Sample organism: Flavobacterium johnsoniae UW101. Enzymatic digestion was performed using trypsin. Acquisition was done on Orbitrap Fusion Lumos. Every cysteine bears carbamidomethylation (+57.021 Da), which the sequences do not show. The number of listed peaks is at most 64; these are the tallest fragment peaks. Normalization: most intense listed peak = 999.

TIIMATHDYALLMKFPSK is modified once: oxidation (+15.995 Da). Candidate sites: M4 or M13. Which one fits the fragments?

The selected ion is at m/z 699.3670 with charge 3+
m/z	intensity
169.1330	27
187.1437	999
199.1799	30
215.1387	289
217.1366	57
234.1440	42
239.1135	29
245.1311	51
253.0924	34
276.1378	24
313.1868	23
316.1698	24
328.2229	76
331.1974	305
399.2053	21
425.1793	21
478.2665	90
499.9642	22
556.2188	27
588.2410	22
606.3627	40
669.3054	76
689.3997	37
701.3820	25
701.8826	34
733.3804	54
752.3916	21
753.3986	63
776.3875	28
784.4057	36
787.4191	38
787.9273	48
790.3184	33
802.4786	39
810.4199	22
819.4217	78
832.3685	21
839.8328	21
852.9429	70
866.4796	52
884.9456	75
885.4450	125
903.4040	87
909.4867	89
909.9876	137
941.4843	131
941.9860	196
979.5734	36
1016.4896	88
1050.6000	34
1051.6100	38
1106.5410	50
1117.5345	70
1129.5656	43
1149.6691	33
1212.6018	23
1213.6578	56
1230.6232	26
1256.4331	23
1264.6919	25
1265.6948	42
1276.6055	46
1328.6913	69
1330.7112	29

Ion(s) y14 2+ at 819.4217, b10 at 1117.5345 and y11 at 1328.6913: match for M13, no match for M4. Site = M13; peptide = TIIMATHDYALLM[Oxidation]KFPSK.

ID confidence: 99%
Annotated peaks: [(187.1437, "a2"), (215.1387, "b2"), (217.1366, "internal-IM-CO"), (234.1440, "y2"), (239.1135, "internal-TH"), (245.1311, "internal-IM"), (253.0924, "internal-HD"), (276.1378, "internal-M[Oxidation]K"), (313.1868, "y3-H2O"), (316.1698, "internal-IMA"), (328.2229, "b3"), (331.1974, "y3"), (425.1793, "internal-ATHD"), (478.2665, "y4"), (606.3627, "y5"), (689.3997, "y6-CH4SO"), (701.3820, "y12-CH4SO 2+"), (701.8826, "y12-CH4SO 2+ M+1"), (733.3804, "y12 2+"), (753.3986, "y6"), (787.4191, "y14-CH4SO 2+"), (787.9273, "y14-CH4SO 2+ M+1"), (802.4786, "y7-CH4SO"), (810.4199, "y14-H2O 2+"), (819.4217, "y14 2+"), (852.9429, "y15-CH4SO 2+"), (866.4796, "y7"), (884.9456, "y15 2+"), (885.4450, "y15 2+ M+1"), (909.4867, "y16-CH4SO 2+"), (909.9876, "y16-CH4SO 2+ M+1"), (941.4843, "y16 2+"), (941.9860, "y16 2+ M+1"), (979.5734, "y8"), (1050.6000, "y9"), (1051.6100, "y9 M+1"), (1117.5345, "b10"), (1149.6691, "y10-CH4SO"), (1212.6018, "b11-H2O"), (1213.6578, "y10"), (1230.6232, "b11"), (1264.6919, "y11-CH4SO"), (1328.6913, "y11")]